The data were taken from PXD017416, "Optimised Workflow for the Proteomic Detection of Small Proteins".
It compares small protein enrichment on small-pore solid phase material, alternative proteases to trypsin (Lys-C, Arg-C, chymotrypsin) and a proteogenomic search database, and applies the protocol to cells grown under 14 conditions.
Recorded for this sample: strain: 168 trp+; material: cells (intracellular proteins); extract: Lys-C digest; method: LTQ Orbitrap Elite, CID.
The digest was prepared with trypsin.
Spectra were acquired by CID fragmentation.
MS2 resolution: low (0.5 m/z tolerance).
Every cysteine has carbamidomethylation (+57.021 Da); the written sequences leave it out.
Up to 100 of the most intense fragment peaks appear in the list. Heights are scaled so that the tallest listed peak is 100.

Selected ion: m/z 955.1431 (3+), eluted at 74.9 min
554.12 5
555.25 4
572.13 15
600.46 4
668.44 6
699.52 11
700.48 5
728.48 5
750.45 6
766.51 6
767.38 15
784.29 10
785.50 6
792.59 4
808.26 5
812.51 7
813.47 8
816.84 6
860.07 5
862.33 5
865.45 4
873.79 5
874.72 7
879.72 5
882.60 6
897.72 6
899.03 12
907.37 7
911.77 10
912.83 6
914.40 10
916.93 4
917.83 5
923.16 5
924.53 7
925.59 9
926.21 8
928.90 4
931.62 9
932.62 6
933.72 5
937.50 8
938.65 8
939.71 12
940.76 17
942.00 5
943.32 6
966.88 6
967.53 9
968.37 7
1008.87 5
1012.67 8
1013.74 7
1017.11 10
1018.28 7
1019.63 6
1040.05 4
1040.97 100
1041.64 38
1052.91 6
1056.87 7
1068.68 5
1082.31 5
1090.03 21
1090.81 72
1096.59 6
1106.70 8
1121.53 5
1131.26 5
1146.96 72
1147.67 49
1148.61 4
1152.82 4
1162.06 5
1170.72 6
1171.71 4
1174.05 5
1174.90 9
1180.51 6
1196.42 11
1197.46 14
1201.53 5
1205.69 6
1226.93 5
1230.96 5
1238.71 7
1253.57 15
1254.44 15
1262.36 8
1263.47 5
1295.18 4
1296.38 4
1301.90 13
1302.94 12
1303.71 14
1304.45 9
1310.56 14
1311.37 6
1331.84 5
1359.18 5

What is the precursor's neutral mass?
A neutral mass of 2862.407 Da follows from (m/z − 1.00728) × 3.

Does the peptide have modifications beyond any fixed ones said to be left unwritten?
No, nothing to report.

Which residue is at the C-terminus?
Lysine, symbol K.

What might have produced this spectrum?
NDENVLVFGEDVGVNGGVFRATEGLQK
How sure: near certain
Lower-ranked matches: nothing close

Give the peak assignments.
* 1040.97 = y20++
* 1146.96 = y22++
* 1090.03 = y21++
* 572.13 = b5
* 1253.57 = y24++
* 767.38 = b7-NH3 or y15++
* 1303.71 = a12
* 899.03 = b18-H2O++
* 1196.42 = y23++
* 784.29 = b7
* 914.40 = b8-NH3
* 931.62 = b8
* 932.62 = b8 isotope
* 1205.69 = y11

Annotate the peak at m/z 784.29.
m/z 784.29 is due to b7, that is, the first 7 residues (NDENVLV), charge 1+.

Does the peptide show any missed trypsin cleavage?
No cut occurred after R20, so the count is 1.